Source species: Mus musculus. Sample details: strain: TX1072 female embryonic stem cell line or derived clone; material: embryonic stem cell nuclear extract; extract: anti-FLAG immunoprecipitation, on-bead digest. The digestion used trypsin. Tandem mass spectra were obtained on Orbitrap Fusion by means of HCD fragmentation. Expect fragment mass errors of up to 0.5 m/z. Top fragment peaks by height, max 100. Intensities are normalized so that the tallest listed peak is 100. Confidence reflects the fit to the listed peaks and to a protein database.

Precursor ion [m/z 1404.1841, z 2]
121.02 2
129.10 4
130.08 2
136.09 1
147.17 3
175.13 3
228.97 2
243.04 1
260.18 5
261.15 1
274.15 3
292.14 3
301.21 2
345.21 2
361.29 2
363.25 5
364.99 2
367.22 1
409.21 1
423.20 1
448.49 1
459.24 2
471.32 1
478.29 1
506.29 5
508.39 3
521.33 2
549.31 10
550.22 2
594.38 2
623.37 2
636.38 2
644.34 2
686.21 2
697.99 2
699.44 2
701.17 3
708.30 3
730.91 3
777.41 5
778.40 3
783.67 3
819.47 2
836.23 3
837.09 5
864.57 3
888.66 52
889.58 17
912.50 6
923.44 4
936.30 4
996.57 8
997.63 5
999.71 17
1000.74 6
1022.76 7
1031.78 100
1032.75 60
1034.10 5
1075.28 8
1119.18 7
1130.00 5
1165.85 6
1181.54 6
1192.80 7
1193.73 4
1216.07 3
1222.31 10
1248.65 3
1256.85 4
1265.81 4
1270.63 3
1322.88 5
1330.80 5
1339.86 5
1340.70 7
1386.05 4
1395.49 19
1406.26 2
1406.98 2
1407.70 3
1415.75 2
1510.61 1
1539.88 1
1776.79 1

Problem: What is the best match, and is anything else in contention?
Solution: IAEQEHTQEDLQHLRSDLDAISMK - secure, 99%

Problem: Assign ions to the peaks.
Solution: [(1395.49, "prec-H2O++"), (999.71, "y17++"), (1222.31, "b21++"), (549.31, "y5"), (1119.18, "y19++"), (1181.54, "b10"), (777.41, "y7"), (260.18, "y2-H2O"), (129.10, "y1-H2O"), (708.30, "b6"), (1248.65, "y11"), (147.17, "y1"), (778.40, "y7 M+1"), (364.99, "y3"), (550.22, "y5 M+1"), (478.29, "y4")]

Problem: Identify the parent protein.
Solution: Microtubule-actin cross-linking factor 1, isoforms 1/2/3/4 (Macf1, Q9QXZ0), residues 1091 to 1114.

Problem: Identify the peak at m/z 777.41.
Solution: The signal at m/z 777.41 is annotated y7: the last 7 residues (LDAISMK), charge 1+.

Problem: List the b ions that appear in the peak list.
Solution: b6, b10 and b21.

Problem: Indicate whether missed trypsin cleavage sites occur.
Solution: Count: 1. Location: after R15.